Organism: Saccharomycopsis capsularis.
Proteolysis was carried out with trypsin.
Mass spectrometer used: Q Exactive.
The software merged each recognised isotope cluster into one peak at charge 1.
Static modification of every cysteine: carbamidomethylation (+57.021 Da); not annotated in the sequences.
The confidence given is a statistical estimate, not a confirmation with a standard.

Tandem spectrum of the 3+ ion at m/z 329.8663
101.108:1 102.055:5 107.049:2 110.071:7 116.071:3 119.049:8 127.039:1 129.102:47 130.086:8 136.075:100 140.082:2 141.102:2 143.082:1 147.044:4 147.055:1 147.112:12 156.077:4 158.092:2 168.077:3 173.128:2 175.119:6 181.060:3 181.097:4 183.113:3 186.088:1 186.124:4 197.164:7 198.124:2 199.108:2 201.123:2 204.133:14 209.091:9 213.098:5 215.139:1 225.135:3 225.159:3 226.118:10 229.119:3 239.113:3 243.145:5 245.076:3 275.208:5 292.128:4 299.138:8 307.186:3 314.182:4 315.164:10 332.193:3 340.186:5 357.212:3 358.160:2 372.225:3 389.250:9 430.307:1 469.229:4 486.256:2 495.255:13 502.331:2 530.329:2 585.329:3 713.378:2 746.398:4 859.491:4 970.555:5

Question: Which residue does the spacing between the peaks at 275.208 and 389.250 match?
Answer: A gap of 114.042 fits asparagine (N), residue mass 114.043.

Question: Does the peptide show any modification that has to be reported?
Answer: No reportable modification.

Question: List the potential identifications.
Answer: {"KIDEINKK": "99%"}

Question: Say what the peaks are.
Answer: a1 at 101.108, imm(E) at 102.055, y1-18 at 129.102, y1-17 at 130.086, y1 at 147.112, b2-17 at 225.159, y2 at 275.208, y5-18^2+ at 307.186, b3-17 at 340.186, b3 at 357.212, y3-17 at 372.225, y3 at 389.250, b4-17 at 469.229, b4 at 486.256, y4 at 502.331, b6 at 713.378, y6 at 746.398, y7 at 859.491